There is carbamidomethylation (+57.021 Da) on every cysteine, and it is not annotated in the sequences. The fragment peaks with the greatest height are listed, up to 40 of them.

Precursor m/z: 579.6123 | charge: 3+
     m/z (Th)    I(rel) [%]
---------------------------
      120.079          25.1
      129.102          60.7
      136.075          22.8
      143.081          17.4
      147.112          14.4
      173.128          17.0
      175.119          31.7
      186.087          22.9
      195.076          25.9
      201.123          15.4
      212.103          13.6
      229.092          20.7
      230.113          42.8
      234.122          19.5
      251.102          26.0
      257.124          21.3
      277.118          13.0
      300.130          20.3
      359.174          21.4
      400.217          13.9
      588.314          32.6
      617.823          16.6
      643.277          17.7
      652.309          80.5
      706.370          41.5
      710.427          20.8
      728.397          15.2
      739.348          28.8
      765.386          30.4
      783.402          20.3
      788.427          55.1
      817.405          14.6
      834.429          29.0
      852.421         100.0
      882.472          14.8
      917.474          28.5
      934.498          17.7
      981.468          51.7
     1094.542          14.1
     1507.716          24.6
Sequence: TQNNANLESISDM[Oxidation]KR (confidence 0.99)
Monoisotopic mass: 1735.8159 Da
Error: -0.5 ppm
Bond coverage: 7 of 14
Protein: Vacuolar protein sorting-associated protein 45 (SMACR_05365, A0A8S8ZLG8)
Location: 313-327
Protein's organism: Sordaria macrospora
Neutral mass: 1735.815 Da
Order taken from the database: T1-Q2, N3-N6, S11-K14
What each peak is: [(173.128, "int(SI-CO)"), (175.119, "y1"), (186.087, "int(NA)"), (201.123, "int(SI)"), (212.103, "b2-H2O"), (229.092, "int(NN)"), (230.113, "b2"), (300.130, "int(NNA)"), (588.314, "y5-CH4SO"), (643.277, "b6"), (652.309, "y5"), (739.348, "b7-NH3"), (765.386, "y6"), (788.427, "y7-CH4SO"), (852.421, "y7"), (981.468, "y8"), (1094.542, "y9"), (1507.716, "y13")]

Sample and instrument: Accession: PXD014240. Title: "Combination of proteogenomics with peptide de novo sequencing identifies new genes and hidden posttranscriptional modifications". Sampled organism(s): Sordaria macrospora. Recorded for this sample: strain: R19027 (wild type); genotype: wild type; genome: PRJNA391581; material: mycelium; time: 7 days; medium: BMM liquid medium; method: trypsin digestion, pH 8. Enzymatic digestion was performed using trypsin.